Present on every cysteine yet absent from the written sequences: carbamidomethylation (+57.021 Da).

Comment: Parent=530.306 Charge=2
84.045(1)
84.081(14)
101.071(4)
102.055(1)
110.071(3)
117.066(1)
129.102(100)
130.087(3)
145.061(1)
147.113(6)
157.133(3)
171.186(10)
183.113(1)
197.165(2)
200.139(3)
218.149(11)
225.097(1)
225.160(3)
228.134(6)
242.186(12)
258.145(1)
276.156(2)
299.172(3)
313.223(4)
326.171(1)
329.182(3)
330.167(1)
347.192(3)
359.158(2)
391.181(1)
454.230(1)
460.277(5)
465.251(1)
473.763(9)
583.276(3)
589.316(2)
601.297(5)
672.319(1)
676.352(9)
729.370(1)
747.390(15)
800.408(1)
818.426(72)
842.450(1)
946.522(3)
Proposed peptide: LKAASELEAK
Estimated confidence: confident, 99%
Lower-ranked matches: none
Modifications: none
Theoretical neutral mass: 1058.5972 Da
Explained intensity: 85%
Backbone bonds with an ion: 9 of 9
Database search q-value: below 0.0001
Organism: Sordaria macrospora
Observed mass: 1058.597 Da
Order not shown by the fragments: none
Peak identities: y1-H2O at 129.102, y8 at 818.426, y7 at 747.390, imm(K-NH3) at 84.081, b2 at 242.186, y2 at 218.149, y6 at 676.352, y9(2+) at 473.763, y1 at 147.113, y4 at 460.277, b3 at 313.223, y3-H2O at 329.182, y3 at 347.192, y1-NH3 at 130.087, b2-NH3 at 225.160, y9 at 946.522, y2-H2O at 200.139, y5 at 589.316, int. AASE at 359.158, y7-H2O at 729.370, imm(E) at 102.055, y8-H2O at 800.408, y3-NH3 at 330.167, imm(E-H2O) at 84.045, y9-NH3(2+) at 465.251

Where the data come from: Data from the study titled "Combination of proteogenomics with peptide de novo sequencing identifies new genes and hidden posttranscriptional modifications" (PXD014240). Organism: Sordaria macrospora. Conditions of this sample: strain: R19027 (wild type); genotype: wild type; genome: PRJNA391581; material: mycelium; time: 7 days; medium: BMM liquid medium; method: trypsin digestion, pH 8. The proteins had been digested by trypsin.